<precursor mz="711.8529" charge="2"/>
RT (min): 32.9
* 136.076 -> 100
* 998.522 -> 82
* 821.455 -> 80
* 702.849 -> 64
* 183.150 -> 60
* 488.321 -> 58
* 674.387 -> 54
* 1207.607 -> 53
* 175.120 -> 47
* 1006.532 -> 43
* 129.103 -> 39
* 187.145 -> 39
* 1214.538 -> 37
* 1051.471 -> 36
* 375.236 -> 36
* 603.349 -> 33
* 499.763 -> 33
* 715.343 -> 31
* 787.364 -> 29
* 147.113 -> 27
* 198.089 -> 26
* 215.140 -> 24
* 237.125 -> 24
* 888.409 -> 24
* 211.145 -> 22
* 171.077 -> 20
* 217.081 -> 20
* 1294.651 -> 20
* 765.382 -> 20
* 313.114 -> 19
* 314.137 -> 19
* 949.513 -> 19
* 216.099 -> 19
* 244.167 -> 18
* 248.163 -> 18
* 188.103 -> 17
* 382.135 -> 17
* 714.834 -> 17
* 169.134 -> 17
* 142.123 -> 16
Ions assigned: y1 +R (175.120), y3 +TV (375.236), y4 +I (488.321), y5 +D (603.349), y6 +A (674.387), y7 +F (821.455), y8 +Q (949.513), y9 +G (1006.532), y12 +GGS (1207.607), y13 +S (1294.651), b2 +QS (216.099), b2-H2O (198.089), b4-NH3 (313.114), a2 (188.103), parent-H2O^2+ (702.849), IT-CO internal (187.145), IT internal (215.140)
Best hit: QSGGSGQFADITVR
ID confidence: very high, 99%
Formula: C59H95N19O22
Explained intensity: 47%
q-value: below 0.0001
Precursor neutral mass: 1421.691 Da
Residues the ladder does not order: G3-S5, T12-V13

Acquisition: The sample was digested using trypsin. Acquired with HCD fragmentation.